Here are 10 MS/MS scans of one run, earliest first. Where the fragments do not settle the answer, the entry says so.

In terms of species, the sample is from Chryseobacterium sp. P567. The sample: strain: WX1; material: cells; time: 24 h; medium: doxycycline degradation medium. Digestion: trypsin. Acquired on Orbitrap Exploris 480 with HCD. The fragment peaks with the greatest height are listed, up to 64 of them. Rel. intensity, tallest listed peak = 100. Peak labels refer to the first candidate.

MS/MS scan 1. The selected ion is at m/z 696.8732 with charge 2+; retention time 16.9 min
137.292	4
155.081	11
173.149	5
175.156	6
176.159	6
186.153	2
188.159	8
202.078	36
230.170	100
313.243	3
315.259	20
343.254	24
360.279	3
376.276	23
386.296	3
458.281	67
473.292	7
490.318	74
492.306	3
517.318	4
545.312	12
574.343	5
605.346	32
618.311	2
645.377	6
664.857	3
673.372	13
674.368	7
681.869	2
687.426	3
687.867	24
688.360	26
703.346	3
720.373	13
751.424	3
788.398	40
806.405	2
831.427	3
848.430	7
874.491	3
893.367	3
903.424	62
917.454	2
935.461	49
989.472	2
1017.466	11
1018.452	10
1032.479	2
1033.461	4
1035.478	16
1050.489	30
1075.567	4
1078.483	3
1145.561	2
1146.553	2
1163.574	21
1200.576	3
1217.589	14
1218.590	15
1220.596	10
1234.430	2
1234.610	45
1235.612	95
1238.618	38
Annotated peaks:
376.276  y1+
490.318  y2+
605.346  y3+
720.373  y4+
848.430  y5+
935.461  y6+
1050.489  y7+
343.254  b1+
458.281  b2+
545.312  b3+
673.372  b4+
788.398  b5+
903.424  b6+
1017.466  b7+
473.292  y2-NH3+
703.346  y4-NH3+
917.454  y6-H2O+
1032.479  y7-H2O+
1033.461  y7-NH3+
315.259  a1+
517.318  a3+
645.377  a4+
989.472  a7+
687.867  precursor-H2O++
688.360  precursor-NH3++
230.170  whole tag
Putative peptide: [+229.1629]-LDSQDDNK[+229.1629] [99%]
Mods: a TMT 6/10/11-plex tag on the N-terminus and a TMT 6/10/11-plex tag on K8 | Elemental formula: C52[13C]8H99N13[15N]2O22 | Calculated mass: 1391.7298 Da | From protein: Response regulator transcription factor (EU348_19485, A0A411DSD7) | Residues: 213-220 | Order not shown by the fragments: none

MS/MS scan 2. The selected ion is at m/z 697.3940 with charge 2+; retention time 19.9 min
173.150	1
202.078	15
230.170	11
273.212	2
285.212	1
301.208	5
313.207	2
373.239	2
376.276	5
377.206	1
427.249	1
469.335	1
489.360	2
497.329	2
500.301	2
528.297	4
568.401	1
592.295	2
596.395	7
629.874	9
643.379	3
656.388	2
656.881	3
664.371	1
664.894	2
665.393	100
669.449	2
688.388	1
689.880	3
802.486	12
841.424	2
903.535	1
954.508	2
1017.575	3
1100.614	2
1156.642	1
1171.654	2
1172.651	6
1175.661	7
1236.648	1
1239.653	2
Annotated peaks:
376.276  y1+
489.360  y2+
802.486  y5+
903.535  y6+
1017.575  y7+
377.206  b1+
592.295  b3+
427.249  b2-CH4SO+
528.297  b3-CH4SO+
841.424  b6-CH4SO+
954.508  b7-CH4SO+
665.393  precursor-CH4SO++
688.388  precursor-H2O++
230.170  whole tag
Putative peptide: [+229.1629]-M[+15.9949]NTPSELK[+229.1629] [90%]
Mods: a TMT 6/10/11-plex tag on the N-terminus, oxidation on M1 and a TMT 6/10/11-plex tag on K8 | Elemental formula: C54[13C]8H106N12[15N]2O19S | Calculated mass: 1392.7688 Da | Order not shown by the fragments: P4-E6

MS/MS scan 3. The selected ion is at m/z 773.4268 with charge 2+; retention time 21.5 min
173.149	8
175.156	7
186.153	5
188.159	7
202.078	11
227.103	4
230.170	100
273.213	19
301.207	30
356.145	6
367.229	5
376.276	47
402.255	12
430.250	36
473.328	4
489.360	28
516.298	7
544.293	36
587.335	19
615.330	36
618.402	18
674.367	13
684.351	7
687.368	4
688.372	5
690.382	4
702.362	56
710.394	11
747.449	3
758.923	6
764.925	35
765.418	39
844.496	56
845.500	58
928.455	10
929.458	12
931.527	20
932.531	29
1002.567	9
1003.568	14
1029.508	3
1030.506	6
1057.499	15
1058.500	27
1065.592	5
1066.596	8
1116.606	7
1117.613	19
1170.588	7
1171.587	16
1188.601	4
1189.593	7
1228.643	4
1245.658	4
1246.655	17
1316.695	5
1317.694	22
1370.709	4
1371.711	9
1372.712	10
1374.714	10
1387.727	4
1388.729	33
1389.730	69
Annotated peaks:
376.276  y1+
489.360  y2+
618.402  y3+
747.449  y4+
844.496  y5+
931.527  y6+
1002.567  y7+
1116.606  y8+
1245.658  y9+
301.207  b1+
430.250  b2+
544.293  b3+
615.330  b4+
702.362  b5+
928.455  b7+
1057.499  b8+
1170.588  b9+
684.351  b5-H2O+
273.213  a1+
402.255  a2+
516.298  a3+
587.335  a4+
674.367  a5+
1029.508  a8+
227.103  PE internal
356.145  PEE internal
230.170  whole tag
845.500  y5+ iso1
Putative peptide: [+229.1629]-AENASPEELK[+229.1629] [99%]
Mods: a TMT 6/10/11-plex tag on the N-terminus and a TMT 6/10/11-plex tag on K10 | Elemental formula: C61[13C]8H114N14[15N]2O23 | Calculated mass: 1544.8452 Da | From protein: (4Fe-4S)-binding protein (EU348_15310, A0A411DQ67) | Residues: 44-53 | Order not shown by the fragments: none

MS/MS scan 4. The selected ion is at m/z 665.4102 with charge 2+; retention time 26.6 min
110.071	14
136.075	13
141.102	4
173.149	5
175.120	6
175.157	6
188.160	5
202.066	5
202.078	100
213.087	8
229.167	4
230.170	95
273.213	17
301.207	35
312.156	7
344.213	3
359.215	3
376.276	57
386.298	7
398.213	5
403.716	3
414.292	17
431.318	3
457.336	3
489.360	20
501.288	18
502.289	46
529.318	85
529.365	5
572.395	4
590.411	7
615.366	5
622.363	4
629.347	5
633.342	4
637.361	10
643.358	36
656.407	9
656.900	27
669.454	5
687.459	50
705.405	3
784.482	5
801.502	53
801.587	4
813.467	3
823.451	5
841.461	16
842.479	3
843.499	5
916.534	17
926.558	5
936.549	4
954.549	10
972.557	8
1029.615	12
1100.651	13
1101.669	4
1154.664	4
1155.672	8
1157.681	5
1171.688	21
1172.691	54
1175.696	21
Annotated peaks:
376.276  y1+
489.360  y2+
590.411  y3+
687.459  y4+
801.502  y5+
916.534  y6+
1029.615  y7+
301.207  b1+
414.292  b2+
529.318  b3+
643.358  b4+
841.461  b6+
954.549  b7+
572.395  y3-H2O+
669.454  y4-H2O+
784.482  y5-NH3+
823.451  b6-H2O+
273.213  a1+
386.298  a2+
615.366  a4+
813.467  a6+
656.407  precursor-H2O++
656.900  precursor-NH3++
230.170  whole tag
Putative peptide: [+229.1629]-ALDNPTIK[+229.1629] [99%]
Mods: a TMT 6/10/11-plex tag on the N-terminus and a TMT 6/10/11-plex tag on K8 | Elemental formula: C54[13C]8H106N12[15N]2O17 | Calculated mass: 1328.8069 Da | Order not shown by the fragments: none

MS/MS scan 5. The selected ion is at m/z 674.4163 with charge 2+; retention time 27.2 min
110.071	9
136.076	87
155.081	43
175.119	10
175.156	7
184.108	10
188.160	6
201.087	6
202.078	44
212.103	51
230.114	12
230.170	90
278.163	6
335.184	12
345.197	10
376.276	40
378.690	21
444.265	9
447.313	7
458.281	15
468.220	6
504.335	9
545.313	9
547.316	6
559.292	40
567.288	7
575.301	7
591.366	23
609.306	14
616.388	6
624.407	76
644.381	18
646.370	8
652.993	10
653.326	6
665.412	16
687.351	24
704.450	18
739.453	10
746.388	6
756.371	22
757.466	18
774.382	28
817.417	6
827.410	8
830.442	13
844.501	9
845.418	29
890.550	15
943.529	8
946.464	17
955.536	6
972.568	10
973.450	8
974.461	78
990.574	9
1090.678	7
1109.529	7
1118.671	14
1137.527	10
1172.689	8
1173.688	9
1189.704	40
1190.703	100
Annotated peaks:
376.276  y1+
447.313  y2+
972.568  b7+
955.536  b7-NH3+
665.412  precursor-H2O++
230.170  whole tag
Putative peptide: [+229.1629]-STIEQLAK[+229.1629] [45%] or anything else [55%]

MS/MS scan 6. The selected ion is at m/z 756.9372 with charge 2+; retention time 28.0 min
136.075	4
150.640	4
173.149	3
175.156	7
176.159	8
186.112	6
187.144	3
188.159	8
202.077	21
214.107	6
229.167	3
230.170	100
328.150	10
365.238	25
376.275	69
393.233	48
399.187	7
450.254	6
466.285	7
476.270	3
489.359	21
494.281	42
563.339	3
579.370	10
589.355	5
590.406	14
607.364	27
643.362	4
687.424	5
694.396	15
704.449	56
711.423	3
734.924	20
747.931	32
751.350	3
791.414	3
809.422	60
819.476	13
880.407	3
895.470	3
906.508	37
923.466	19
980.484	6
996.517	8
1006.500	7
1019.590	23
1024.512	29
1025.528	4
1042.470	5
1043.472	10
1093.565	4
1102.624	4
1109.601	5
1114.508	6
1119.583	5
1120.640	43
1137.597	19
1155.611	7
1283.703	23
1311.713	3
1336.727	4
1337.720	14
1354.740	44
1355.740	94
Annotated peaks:
376.275  y1+
489.359  y2+
590.406  y3+
704.449  y4+
819.476  y5+
906.508  y6+
1019.590  y7+
1120.640  y8+
393.233  b1+
494.281  b2+
607.364  b3+
694.396  b4+
809.422  b5+
923.466  b6+
1024.512  b7+
1137.597  b8+
687.424  y4-NH3+
1102.624  y8-H2O+
476.270  b2-H2O+
589.355  b3-H2O+
791.414  b5-H2O+
1006.500  b7-H2O+
1119.583  b8-H2O+
365.238  a1+
466.285  a2+
579.370  a3+
895.470  a6+
996.517  a7+
1109.601  a8+
747.931  precursor-H2O++
136.075  immonium Y
230.170  whole tag
Putative peptide: [+229.1629]-YTLSDNTIK[+229.1629] [99%]
Mods: a TMT 6/10/11-plex tag on the N-terminus and a TMT 6/10/11-plex tag on K9 | Elemental formula: C62[13C]8H115N13[15N]2O21 | Calculated mass: 1511.8601 Da | Order not shown by the fragments: none

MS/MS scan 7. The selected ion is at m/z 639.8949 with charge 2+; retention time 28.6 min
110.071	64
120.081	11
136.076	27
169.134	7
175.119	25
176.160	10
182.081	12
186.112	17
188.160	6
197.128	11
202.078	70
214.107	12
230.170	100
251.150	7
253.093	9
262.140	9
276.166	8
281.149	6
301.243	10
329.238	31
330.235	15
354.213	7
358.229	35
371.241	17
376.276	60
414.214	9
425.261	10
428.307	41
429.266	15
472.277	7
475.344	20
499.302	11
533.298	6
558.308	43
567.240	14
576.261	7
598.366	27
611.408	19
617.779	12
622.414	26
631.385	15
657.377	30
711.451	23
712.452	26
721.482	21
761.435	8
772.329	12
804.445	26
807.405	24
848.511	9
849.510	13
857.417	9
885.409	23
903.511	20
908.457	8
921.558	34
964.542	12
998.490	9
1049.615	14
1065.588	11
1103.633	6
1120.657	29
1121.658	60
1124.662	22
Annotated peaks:
376.276  y1+
475.344  y2+
622.414  y3+
721.482  y4+
921.558  y6+
358.229  b1+
429.266  b2+
558.308  b3+
657.377  b4+
804.445  b5+
903.511  b6+
330.235  a1+
631.385  precursor-NH3++
120.081  immonium F
230.170  whole tag
Putative peptide: [+229.1629]-QAEVFVK[+229.1629] [99%]
Mods: a TMT 6/10/11-plex tag on the N-terminus and a TMT 6/10/11-plex tag on K7 | Elemental formula: C54[13C]8H101N11[15N]2O15 | Calculated mass: 1277.7749 Da | From protein: Uncharacterized protein (EU348_03075, A0A411DIV3) | Residues: 81-87 | Order not shown by the fragments: none

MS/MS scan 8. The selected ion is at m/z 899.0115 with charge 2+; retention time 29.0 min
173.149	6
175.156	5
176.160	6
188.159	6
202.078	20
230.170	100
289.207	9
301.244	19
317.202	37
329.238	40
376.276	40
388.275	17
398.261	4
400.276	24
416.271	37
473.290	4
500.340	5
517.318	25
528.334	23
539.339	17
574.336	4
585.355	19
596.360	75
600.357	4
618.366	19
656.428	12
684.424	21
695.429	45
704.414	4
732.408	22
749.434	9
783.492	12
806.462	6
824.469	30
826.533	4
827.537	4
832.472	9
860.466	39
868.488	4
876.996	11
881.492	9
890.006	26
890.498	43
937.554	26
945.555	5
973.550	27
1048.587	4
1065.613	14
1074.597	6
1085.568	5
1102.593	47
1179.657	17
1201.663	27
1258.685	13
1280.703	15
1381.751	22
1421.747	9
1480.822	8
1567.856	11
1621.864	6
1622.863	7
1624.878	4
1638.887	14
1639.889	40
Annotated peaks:
376.276  y1+
539.339  y2+
596.360  y3+
695.429  y4+
824.469  y5+
937.554  y6+
1065.613  y7+
1179.657  y8+
1280.703  y9+
1381.751  y10+
1480.822  y11+
317.202  b1+
416.271  b2+
517.318  b3+
618.366  b4+
732.408  b5+
860.466  b6+
973.550  b7+
1102.593  b8+
1201.663  b9+
1258.685  b10+
1421.747  b11+
806.462  y5-H2O+
1048.587  y7-NH3+
398.261  b2-H2O+
600.357  b4-H2O+
1085.568  b8-NH3+
289.207  a1+
388.275  a2+
704.414  a5+
832.472  a6+
945.555  a7+
1074.597  a8+
890.006  precursor-H2O++
890.498  precursor-NH3++
230.170  whole tag
Putative peptide: [+229.1629]-SVTTNQLEVGYK[+229.1629] [99%]
Mods: a TMT 6/10/11-plex tag on the N-terminus and a TMT 6/10/11-plex tag on K12 | Elemental formula: C74[13C]8H135N17[15N]2O25 | Calculated mass: 1796.0086 Da | From protein: TonB-dependent receptor (EU348_06015, A0A411DK81) | Residues: 607-618 | Order not shown by the fragments: none

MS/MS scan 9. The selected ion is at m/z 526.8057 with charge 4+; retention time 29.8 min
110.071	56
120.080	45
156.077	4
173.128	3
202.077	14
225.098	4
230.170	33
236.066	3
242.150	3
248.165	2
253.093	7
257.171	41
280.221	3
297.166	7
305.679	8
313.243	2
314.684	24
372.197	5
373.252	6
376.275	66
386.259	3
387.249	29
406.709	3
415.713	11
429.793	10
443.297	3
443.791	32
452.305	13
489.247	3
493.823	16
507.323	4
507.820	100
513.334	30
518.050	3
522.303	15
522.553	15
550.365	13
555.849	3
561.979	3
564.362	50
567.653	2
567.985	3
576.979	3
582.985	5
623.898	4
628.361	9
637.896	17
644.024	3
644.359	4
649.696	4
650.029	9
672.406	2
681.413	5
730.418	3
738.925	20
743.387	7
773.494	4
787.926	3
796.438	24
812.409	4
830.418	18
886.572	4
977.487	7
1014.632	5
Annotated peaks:
376.275  y1+
513.334  y2+
257.171  y2++
628.361  y3+
314.684  y3++
743.387  y4+
372.197  y4++
830.418  y5+
415.713  y5++
977.487  y6+
489.247  y6++
773.494  b3+
387.249  b3++
886.572  b4+
443.791  b4++
1014.632  b5+
507.820  b5++
564.362  b6++
637.896  b7++
681.413  b8++
738.925  b9++
796.438  b10++
576.979  b11+++
305.679  y3-H2O++
812.409  y5-H2O+
406.709  y5-H2O++
555.849  b6-NH3++
672.406  b8-H2O++
730.418  b9-NH3++
787.926  b10-NH3++
522.303  precursor-H2O++++
522.553  precursor-NH3++++
225.098  DH-CO internal
242.150  IQ internal
253.093  DH internal
110.071  immonium H
120.080  immonium F
230.170  whole tag
Putative peptide: [+229.1629]-K[+229.1629]GEIQLFSDDHK[+229.1629] [99%]
Mods: a TMT 6/10/11-plex tag on the N-terminus, a TMT 6/10/11-plex tag on K1 and a TMT 6/10/11-plex tag on K12 | Elemental formula: C86[13C]12H157N20[15N]3O27 | Calculated mass: 2103.1933 Da | From protein: N-acetyltransferase (EU348_06770, A0A411DKM0) | Residues: 12-23 | Order not shown by the fragments: K1-E3

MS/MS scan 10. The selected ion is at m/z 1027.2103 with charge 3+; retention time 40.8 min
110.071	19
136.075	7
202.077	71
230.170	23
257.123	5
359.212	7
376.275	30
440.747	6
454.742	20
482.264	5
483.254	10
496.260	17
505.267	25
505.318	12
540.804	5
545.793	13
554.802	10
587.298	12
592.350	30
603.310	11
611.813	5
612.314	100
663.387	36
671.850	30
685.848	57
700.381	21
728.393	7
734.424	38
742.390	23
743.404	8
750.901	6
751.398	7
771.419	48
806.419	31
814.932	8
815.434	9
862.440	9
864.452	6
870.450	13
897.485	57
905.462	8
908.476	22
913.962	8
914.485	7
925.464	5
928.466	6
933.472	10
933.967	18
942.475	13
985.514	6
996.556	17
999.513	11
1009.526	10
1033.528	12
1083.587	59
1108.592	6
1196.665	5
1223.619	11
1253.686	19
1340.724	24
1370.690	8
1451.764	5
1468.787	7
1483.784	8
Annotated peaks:
376.275  y1+
505.318  y2+
592.350  y3+
663.387  y4+
734.424  y5+
897.485  y6+
996.556  y7+
1083.587  y8+
1196.665  y9+
1253.686  y10+
1340.724  y11+
1468.787  y12+
359.212  b1+
587.298  b3+
700.381  b4+
771.419  b5+
908.476  b6+
454.742  b6++
1009.526  b7+
505.267  b7++
1108.592  b8+
554.802  b8++
1223.619  b9+
612.314  b9++
1370.690  b10+
685.848  b10++
1483.784  b11+
742.390  b11++
806.419  b12++
870.450  b13++
913.962  b14++
942.475  b15++
1451.764  y12-NH3+
496.260  b7-H2O++
545.793  b8-H2O++
603.310  b9-H2O++
933.472  b15-H2O++
933.967  b15-NH3++
1033.528  b17-H2O++
257.123  QQ internal
110.071  immonium H
136.075  immonium Y
230.170  whole tag
Putative peptide: [+229.1629]-ENNLAHTVDFLQQSGISVYAASEK[+229.1629] [99%]
Mods: a TMT 6/10/11-plex tag on the N-terminus and a TMT 6/10/11-plex tag on K24 | Elemental formula: C130[13C]8H217N33[15N]2O44 | Calculated mass: 3078.6028 Da | From protein: 23S rRNA (Guanosine(2251)-2'-O)-methyltransferase RlmB (rlmB, A0A411DJB4) | Residues: 154-177 | Order not shown by the fragments: none